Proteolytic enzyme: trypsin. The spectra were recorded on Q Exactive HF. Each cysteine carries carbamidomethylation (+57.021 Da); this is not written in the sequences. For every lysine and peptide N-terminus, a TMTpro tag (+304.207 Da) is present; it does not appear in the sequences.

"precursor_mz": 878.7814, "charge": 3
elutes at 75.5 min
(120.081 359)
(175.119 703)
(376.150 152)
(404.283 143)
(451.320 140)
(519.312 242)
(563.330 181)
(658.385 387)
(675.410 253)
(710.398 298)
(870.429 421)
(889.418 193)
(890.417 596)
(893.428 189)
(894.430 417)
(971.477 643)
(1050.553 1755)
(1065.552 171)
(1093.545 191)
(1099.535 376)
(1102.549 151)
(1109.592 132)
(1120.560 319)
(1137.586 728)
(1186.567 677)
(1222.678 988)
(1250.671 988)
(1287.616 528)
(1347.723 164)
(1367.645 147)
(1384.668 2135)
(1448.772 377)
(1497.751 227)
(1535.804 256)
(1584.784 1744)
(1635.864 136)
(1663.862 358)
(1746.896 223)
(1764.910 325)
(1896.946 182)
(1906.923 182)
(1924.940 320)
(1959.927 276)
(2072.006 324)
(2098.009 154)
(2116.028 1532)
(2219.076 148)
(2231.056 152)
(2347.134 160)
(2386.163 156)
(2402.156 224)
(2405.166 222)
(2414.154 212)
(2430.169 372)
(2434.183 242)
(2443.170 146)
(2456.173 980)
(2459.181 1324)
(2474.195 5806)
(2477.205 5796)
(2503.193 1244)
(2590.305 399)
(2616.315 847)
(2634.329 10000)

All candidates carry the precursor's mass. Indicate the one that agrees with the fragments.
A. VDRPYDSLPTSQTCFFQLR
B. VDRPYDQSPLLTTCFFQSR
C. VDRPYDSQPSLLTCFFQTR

Best fit: A
How many b and y ions does each candidate match? 29 for A, 9 for B and 11 for C.

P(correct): 0.99
Peak labels: 2634.33 precursor, 1384.67 y(11), 1050.55 b(6), 1584.78 y(13), 2116.03 y(17), 1222.68 a(8), 1250.67 b(8), 1137.59 b(7), 175.12 y(1), 1186.57 y(9), 971.48 y(7), 1287.62 y(10), 870.43 y(6), 658.39 b(3)-NH3, 1448.77 b(10), 1099.54 y(8), 120.08 immonium F, 1663.86 b(12), 1764.91 b(13), 2072.01 b(15), 1924.94 b(14), 1120.56 b(7)-NH3, 710.40 y(5), 1959.93 y(16), 1535.80 b(11), 675.41 b(3), 519.31 b(2), 1497.75 y(12), 1746.90 b(13)-H2O, 1906.92 b(14)-H2O, 1896.95 a(14), 563.33 y(4), 1347.72 b(9), 2347.13 b(17), 2098.01 y(17)-H2O, 376.15 internal-PYD, 2231.06 y(18), 2219.08 b(16), 1367.65 y(11)-NH3, 404.28 b(1), 1635.86 a(12), 1109.59 a(7)